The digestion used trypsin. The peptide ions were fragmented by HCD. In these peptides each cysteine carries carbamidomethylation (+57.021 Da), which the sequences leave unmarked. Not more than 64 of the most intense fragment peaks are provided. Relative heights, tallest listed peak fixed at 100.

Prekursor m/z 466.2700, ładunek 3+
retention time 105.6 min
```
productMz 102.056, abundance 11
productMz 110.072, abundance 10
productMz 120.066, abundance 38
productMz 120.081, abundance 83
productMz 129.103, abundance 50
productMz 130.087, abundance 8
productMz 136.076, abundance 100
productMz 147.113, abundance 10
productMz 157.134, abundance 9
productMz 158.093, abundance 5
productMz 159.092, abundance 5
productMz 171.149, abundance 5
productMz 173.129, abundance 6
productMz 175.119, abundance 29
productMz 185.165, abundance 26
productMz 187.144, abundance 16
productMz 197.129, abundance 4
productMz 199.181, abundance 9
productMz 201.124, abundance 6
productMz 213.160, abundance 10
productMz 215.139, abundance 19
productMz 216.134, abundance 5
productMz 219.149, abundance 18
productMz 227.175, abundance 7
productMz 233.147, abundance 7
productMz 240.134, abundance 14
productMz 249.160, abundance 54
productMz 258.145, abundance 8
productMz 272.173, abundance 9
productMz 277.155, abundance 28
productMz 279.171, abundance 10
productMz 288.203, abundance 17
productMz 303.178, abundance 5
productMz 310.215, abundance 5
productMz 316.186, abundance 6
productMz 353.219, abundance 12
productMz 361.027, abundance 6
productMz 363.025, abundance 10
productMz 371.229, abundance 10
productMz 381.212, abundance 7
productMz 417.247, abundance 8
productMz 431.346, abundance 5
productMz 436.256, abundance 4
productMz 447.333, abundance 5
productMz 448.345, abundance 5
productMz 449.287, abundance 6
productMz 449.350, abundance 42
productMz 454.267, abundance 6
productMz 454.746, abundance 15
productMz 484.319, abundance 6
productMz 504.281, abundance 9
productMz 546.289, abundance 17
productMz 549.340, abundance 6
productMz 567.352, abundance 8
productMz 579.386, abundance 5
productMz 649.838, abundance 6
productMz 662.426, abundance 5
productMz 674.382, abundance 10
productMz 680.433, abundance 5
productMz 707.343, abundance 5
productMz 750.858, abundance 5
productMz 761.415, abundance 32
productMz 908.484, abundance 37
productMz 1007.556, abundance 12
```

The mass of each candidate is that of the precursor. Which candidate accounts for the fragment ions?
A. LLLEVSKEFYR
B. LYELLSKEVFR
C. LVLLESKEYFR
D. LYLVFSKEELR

D (LYLVFSKEELR). Tally of matched b and y ions: 2 for A, 2 for B, 2 for C and 12 for D.

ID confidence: 90%
Explained peaks: 175.119 y(1), 288.203 y(2), 417.247 y(3), 546.289 y(4), 674.382 y(5), 761.415 y(6), 381.212 y(6)^2, 908.484 y(7), 454.746 y(7)^2, 1007.556 y(8), 504.281 y(8)^2, 277.155 b(2), 158.093 y(1)-17, 249.160 a(2), 185.165 LV-28 internal, 213.160 LV internal, 216.134 SK internal, 240.134 KE-18 internal, 258.145 KE internal, 102.056 imm(E), 120.081 imm(F), 136.076 imm(Y)